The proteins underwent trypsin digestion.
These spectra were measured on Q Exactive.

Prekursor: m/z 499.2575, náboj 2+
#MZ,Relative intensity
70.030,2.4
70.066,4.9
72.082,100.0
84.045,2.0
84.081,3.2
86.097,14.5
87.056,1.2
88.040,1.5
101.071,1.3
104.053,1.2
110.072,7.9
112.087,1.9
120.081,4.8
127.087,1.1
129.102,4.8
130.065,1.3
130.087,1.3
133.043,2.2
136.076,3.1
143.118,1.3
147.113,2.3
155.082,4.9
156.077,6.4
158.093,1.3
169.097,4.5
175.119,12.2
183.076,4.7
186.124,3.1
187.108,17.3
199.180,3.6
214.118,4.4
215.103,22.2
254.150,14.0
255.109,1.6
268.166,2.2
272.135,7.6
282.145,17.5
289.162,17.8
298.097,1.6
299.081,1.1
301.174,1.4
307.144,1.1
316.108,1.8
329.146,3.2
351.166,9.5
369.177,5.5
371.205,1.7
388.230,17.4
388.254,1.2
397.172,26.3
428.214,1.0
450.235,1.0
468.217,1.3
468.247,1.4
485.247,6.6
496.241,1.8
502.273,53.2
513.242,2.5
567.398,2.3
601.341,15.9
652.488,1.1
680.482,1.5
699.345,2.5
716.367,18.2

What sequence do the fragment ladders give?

Neutral mass 996.500 Da (precursor m/z 499.2575, 2+).

From the C-terminus, the y series, with water plus one proton (19.018) as its origin:
y1 175.119: +156.101 = R
y2 289.162: +114.043 = N
y3 388.230: +99.068 = V
y4 502.273: +114.043 = N
y5 601.341: +99.068 = V
y6 716.367: +115.026 = D
MH+ exceeds the last y ion by 281.14, corresponding to an open gap

The b ladder begins at 1.007 (a proton) and is read from the N-terminus:
b(n) 183.076: +182.069 = an open gap
b(n) 282.145: +99.069 = V
b(n) 397.172: +115.027 = D
b(n) 496.241: +99.069 = V

Combined: [gap 182.069]VDVNVNR. These steps give only the mass of each gap.

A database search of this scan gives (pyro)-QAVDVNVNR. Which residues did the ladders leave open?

182.069: (pyro)-QA, 182.069 by calculation
Calculated mass 996.499 Da; observed 996.500 Da.

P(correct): 0.99
What each peak is: 175.119 y1, 289.162 y2, 388.230 y3, 502.273 y4, 601.341 y5, 301.174 y5++, 716.367 y6, 183.076 b2, 282.145 b3, 397.172 b4, 496.241 b5, 158.093 y1-NH3, 272.135 y2-NH3, 371.205 y3-NH3, 485.247 y4-NH3, 699.345 y6-NH3, 84.045 a1, 155.082 a2, 254.150 a3, 369.177 a4, 468.247 a5, 186.124 internal VN-CO, 187.108 internal VD-CO, 214.118 internal VN, 215.103 internal VD, 329.146 internal DVN, 428.214 internal VDVN, 72.082 immonium V, 87.056 immonium N, 88.040 immonium D, 101.071 immonium Q, 112.087 immonium R-NH3